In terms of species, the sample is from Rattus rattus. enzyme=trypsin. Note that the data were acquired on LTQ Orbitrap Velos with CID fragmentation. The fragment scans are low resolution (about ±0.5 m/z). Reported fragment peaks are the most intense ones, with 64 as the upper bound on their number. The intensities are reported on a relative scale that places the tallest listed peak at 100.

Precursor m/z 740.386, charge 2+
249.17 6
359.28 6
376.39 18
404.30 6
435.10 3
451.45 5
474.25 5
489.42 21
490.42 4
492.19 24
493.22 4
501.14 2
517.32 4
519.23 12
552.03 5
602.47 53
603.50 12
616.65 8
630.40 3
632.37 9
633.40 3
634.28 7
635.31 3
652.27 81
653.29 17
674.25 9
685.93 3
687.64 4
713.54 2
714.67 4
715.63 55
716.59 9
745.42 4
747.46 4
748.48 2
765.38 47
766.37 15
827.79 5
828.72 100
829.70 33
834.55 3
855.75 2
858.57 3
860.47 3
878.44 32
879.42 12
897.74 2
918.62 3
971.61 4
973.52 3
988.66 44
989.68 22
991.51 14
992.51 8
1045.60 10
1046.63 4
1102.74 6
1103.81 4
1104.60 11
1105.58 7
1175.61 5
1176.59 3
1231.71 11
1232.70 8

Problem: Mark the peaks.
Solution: b5 (828.72), y6 (652.27), b4 (715.63), b3 (602.47), y7 (765.38), b6 (988.66), b5 isotope (829.70), y8 (878.44), y5 (492.19), b6 isotope (989.68), b2 (489.42), b1 (376.39), y6 isotope (653.29), y7 isotope (766.37), y9 (991.51), y8 isotope (879.42), b3 isotope (603.50), b9 (1231.71), y10 (1104.60), b7 (1045.60), b4 isotope (716.59), b9 isotope (1232.70), y9 isotope (992.51), y6-H2O (634.28), y10 isotope (1105.58), b8 (1102.74), y2 (249.17), y5-H2O (474.25), b2 isotope (490.42), b8 isotope (1103.81), a4 (687.64), b7 isotope (1046.63), y5 isotope (493.22), y4 (435.10), y6-H2O isotope (635.31), y8-H2O (860.47), y9-H2O (973.52)

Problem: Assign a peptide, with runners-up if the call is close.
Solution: (itraq8)-ALLLLC(cam)GGEDD
Probability: 99%
Other possibilities: n/a

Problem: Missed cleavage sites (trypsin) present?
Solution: The peptide contains none.